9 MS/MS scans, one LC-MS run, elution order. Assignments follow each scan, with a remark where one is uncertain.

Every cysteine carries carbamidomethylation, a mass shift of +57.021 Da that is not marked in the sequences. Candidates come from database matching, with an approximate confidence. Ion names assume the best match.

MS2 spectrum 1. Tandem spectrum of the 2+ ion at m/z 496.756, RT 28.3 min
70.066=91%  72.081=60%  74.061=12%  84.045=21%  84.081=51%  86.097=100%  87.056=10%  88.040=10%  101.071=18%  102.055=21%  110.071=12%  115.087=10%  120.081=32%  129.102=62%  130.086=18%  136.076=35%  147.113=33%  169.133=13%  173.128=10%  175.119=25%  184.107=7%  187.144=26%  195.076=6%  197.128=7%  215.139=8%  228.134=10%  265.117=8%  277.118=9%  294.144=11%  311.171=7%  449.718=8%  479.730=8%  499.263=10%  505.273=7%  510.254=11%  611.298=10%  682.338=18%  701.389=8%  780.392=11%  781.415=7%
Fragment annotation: 70.066 = imm. P; 72.081 = imm. V; 74.061 = imm. T; 84.045 = imm. E-H2O; 84.081 = imm. K-NH3; 87.056 = a_1; 102.055 = imm. E; 120.081 = imm. F; 129.102 = y_1-H2O; 130.086 = y_1-NH3; 147.113 = y_1; 184.107 = a_2; 195.076 = b_2-NH3; 294.144 = b_3-NH3; 311.171 = b_3; 510.254 = y_4; 611.298 = y_5; 682.338 = y_6
Likeliest peptide: NPVATSFEK, probability 99%

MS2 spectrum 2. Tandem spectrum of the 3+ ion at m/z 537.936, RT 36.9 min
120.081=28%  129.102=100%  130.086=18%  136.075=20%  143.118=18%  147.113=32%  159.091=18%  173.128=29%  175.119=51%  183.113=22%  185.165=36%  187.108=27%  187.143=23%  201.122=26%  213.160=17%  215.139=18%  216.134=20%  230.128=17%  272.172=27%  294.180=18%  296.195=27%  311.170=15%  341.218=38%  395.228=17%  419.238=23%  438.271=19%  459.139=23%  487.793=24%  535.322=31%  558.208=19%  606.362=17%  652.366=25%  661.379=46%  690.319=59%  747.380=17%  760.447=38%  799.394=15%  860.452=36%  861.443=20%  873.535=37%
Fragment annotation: 120.081 = imm. F; 129.102 = y_1-H2O; 130.086 = y_1-NH3; 147.113 = y_1; 216.134 = b_2; 294.180 = y_2; 395.228 = y_3; 652.366 = y_6; 690.319 = y_12-NH3^2+; 860.452 = y_8-H2O
Likeliest peptide: SKIEM(ox)EPETGVTFK, probability 90%

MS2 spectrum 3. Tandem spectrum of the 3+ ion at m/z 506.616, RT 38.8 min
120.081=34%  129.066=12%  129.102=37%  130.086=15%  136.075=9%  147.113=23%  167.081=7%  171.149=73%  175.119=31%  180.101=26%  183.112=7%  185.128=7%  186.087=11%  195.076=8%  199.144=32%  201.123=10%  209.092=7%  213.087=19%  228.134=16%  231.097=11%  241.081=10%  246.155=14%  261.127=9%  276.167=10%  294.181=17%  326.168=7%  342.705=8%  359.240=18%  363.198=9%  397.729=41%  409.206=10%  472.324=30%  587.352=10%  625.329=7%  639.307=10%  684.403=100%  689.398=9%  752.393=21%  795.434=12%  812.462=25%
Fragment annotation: 120.081 = imm. F; 129.102 = y_1-H2O; 130.086 = y_1-NH3; 147.113 = y_1; 228.134 = b_2
Likeliest peptide: LNGQVFTDAPTVKK, probability 60%; VNVQGIVLAGSADFK, probability 10%

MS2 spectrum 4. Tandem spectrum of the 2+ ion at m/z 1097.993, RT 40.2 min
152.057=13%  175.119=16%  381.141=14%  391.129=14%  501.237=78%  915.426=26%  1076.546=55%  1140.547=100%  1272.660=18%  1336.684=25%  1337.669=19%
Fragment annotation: 175.119 = y_1; 391.129 = b_3; 501.237 = y_4; 915.426 = y_8; 1076.546 = y_10-CH4SO; 1140.547 = y_10; 1272.660 = y_12-CH4SO; 1336.684 = y_12
Likeliest peptide: M(ox)DQANGPEPVPQPGM(ox)IPNDR, probability 90%

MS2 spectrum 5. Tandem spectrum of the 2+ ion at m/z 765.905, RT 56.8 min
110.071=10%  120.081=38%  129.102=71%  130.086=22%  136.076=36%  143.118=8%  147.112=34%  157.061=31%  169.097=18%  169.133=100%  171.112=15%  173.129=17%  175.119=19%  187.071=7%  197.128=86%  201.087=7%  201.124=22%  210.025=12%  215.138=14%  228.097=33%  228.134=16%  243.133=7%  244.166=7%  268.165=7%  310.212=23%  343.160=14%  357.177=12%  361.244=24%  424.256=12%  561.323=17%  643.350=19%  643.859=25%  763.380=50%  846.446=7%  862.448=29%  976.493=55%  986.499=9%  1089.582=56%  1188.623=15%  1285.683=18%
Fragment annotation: 129.102 = y_1-H2O; 130.086 = y_1-NH3; 147.112 = y_1; 157.061 = b_2-H2O; 228.097 = b_3-H2O; 268.165 = int(APV); 310.212 = int(PVL); 343.160 = b_4; 361.244 = y_3; 424.256 = int(PVLN); 561.323 = y_5; 643.350 = y_12^2+; 763.380 = y_7; 862.448 = y_8; 976.493 = y_9; 1089.582 = y_10; 1285.683 = y_12
Likeliest peptide: SSAPVLNVSDAETLK, probability 99%

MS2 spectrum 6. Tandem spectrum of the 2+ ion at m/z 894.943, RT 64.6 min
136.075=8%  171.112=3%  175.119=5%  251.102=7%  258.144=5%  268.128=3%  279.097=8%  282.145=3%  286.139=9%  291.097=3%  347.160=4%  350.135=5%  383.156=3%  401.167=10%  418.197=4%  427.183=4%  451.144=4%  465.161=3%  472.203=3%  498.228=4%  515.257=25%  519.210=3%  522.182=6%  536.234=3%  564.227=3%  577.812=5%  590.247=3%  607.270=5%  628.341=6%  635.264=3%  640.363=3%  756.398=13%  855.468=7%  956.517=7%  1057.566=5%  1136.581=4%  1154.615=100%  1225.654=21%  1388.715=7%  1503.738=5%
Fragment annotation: 136.075 = imm. Y; 171.112 = int(GI); 175.119 = y_1; 251.102 = int(DY-CO); 258.144 = a_3; 268.128 = b_3-H2O; 279.097 = int(DY); 286.139 = b_3; 350.135 = int(DYA); 383.156 = b_4-H2O; 401.167 = b_4; 498.228 = y_5-NH3; 515.257 = y_5; 536.234 = a_5; 564.227 = b_5; 577.812 = y_11^2+; 607.270 = a_6; 628.341 = y_6; 635.264 = b_6; 640.363 = int(PTTVQL); 756.398 = y_7; 855.468 = y_8; 956.517 = y_9; 1057.566 = y_10; 1154.615 = y_11; 1225.654 = y_12; 1388.715 = y_13; 1503.738 = y_14
Likeliest peptide: DGIDYAPTTVQLPGGER, probability 99%

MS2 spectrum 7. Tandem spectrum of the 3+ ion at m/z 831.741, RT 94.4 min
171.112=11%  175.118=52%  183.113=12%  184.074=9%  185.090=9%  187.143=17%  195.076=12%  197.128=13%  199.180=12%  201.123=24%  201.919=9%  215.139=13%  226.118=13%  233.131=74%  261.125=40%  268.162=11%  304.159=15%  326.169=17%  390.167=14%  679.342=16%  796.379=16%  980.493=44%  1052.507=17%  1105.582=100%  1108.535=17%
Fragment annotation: 175.118 = y_1; 185.090 = int(SP); 197.128 = b_2-CH4SO; 226.118 = int(PQ); 233.131 = a_2; 261.125 = b_2; 304.159 = y_2; 326.169 = b_3-CH4SO; 390.167 = b_3; 679.342 = y_11^2+; 796.379 = y_6; 980.493 = y_16^2+; 1052.507 = y_18^2+; 1105.582 = y_9; 1108.535 = y_19-NH3^2+
Likeliest peptide: M(ox)LEGSPQTYLHDPIVSYLEER, probability 90%

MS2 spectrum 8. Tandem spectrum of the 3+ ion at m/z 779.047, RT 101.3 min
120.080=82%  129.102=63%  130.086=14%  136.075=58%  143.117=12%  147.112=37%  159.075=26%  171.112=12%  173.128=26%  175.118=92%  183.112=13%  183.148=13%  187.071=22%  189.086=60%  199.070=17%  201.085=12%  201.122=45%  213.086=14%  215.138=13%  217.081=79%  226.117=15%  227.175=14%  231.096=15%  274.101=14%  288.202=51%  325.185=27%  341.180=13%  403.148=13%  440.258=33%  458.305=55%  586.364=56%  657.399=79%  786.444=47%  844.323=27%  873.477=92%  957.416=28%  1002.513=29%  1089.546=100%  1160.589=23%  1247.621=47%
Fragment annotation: 143.117 = int(GL-CO); 159.075 = int(AS); 171.112 = int(GL); 173.128 = int(SI-CO); 175.118 = y_1; 183.112 = int(SI-H2O); 187.071 = int(EG); 189.086 = a_2; 199.070 = b_2-H2O; 201.085 = int(EA); 201.122 = int(SI); 213.086 = int(ET-H2O); 217.081 = b_2; 227.175 = int(IL); 231.096 = int(ET); 274.101 = b_3; 288.202 = y_2; 403.148 = b_4; 458.305 = y_4; 586.364 = y_5; 657.399 = y_6; 786.444 = y_7; 844.323 = b_9-H2O; 873.477 = y_8; 957.416 = b_10-H2O; 1002.513 = y_9; 1089.546 = y_10; 1160.589 = y_11; 1247.621 = y_12
Likeliest peptide: SEGETEAASILSASESEAQGLLR, probability 99%

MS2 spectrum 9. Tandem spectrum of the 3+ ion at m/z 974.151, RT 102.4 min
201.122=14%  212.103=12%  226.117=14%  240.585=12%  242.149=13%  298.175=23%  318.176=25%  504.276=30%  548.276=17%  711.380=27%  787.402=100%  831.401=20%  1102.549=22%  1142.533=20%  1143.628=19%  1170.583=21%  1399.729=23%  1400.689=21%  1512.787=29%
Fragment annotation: 242.149 = int(LQ); 298.175 = b_3; 318.176 = y_3; 504.276 = y_5; 711.380 = b_6; 787.402 = y_7; 1170.583 = b_10; 1512.787 = b_13
Likeliest peptide: (ac)-AALQERPFSQTQLFCSNLPWSVNGK, probability 90%

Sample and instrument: Species: Phaeocystis antarctica. Peptides were generated by digestion with trypsin. Analysis was carried out on Q Exactive.